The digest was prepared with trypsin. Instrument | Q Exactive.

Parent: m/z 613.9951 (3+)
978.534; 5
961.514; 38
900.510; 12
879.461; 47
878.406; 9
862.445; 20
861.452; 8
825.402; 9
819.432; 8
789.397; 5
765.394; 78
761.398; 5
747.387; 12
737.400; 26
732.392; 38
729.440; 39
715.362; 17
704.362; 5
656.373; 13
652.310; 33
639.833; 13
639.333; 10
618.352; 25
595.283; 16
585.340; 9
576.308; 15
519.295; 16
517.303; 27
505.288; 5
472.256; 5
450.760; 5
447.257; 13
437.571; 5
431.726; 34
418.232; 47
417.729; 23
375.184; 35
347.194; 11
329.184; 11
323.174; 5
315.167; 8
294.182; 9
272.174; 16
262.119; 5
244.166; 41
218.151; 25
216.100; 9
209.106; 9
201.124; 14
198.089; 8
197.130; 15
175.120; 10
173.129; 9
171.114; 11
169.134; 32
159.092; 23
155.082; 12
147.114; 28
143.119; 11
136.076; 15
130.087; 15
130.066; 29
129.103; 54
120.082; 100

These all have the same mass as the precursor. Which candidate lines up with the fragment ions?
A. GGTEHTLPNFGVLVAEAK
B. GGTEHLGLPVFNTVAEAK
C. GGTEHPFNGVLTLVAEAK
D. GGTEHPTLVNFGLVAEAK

B, which is GGTEHLGLPVFNTVAEAK. Series b and y, matched ions: 8 for A, 17 for B, 7 for C and 7 for D.

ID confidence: 99%
Peaks accounted for: {"y1": 147.11, "y2": 218.15, "y3": 347.19, "y4": 418.23, "y5": 517.30, "y6": 618.35, "y7": 732.39, "y8": 879.46, "y9": 978.53, "b3": 216.10, "b6": 595.28, "b7": 652.31, "b8": 765.39, "b9": 862.45, "b9^2": 431.73, "b10": 961.51, "b15^2": 747.39, "y1-H2O": 129.10, "y1-NH3": 130.09, "y2-NH3": 201.12, "y3-H2O": 329.18, "y7-NH3": 715.36, "y8-H2O": 861.45, "b3-H2O": 198.09, "b10-H2O^2": 472.26, "a8": 737.40, "int(LG-CO)": 143.12, "int(PV-CO)": 169.13, "int(LG)": 171.11, "int(PV)": 197.13, "int(FN)": 262.12, "int(NTV)": 315.17, "immonium F": 120.08}